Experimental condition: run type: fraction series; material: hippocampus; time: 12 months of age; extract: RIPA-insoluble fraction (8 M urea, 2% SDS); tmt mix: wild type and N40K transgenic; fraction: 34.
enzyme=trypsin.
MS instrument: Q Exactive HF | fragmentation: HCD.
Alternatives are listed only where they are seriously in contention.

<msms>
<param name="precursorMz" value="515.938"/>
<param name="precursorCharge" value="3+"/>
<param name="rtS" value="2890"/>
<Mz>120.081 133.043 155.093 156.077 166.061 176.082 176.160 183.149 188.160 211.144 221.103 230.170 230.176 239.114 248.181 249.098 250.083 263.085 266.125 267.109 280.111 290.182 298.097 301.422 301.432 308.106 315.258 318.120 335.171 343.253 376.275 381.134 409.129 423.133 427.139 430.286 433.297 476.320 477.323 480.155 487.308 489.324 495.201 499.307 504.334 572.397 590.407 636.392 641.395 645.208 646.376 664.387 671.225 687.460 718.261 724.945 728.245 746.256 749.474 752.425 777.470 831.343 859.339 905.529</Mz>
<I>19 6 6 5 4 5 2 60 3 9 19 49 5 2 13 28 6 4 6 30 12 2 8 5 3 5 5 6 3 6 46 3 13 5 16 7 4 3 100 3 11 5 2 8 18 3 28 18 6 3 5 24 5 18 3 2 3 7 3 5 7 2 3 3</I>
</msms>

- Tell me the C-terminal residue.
  Lysine [K].

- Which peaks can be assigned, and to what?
  376.275 -> y1 +K[TMT6plex], 477.323 -> y2 +T, 590.407 -> y3 +I, 687.460 -> y4 +P, 267.109 -> b2 +EH, 427.139 -> b3 +C[Carbamidomethyl], 746.256 -> b6 +FDG, 859.339 -> b7 +I, 572.397 -> y3-H2O, 249.098 -> b2-H2O, 409.129 -> b3-H2O, 671.225 -> b5-H2O, 728.245 -> b6-H2O, 239.114 -> a2, 718.261 -> a6, 831.343 -> a7, 183.149 -> int. IP-CO, 211.144 -> int. IP, 280.111 -> int. C[Carbamidomethyl]F-CO, 298.097 -> int. HC[Carbamidomethyl], 308.106 -> int. C[Carbamidomethyl]F, 423.133 -> int. C[Carbamidomethyl]FD, 480.155 -> int. C[Carbamidomethyl]FDG, 120.081 -> imm F, 133.043 -> imm C(cam), 230.170 -> cleaved tag

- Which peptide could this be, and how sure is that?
  EHC[Carbamidomethyl]FDGIPITK[TMT6plex], probability 99%

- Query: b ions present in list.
  b2, b3, b6 and b7.

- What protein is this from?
  Coronin-2B (Coro2b, Q8BH44), residues 28 to 38.

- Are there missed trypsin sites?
  Zero.

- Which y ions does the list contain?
  y1, y2, y3 and y4.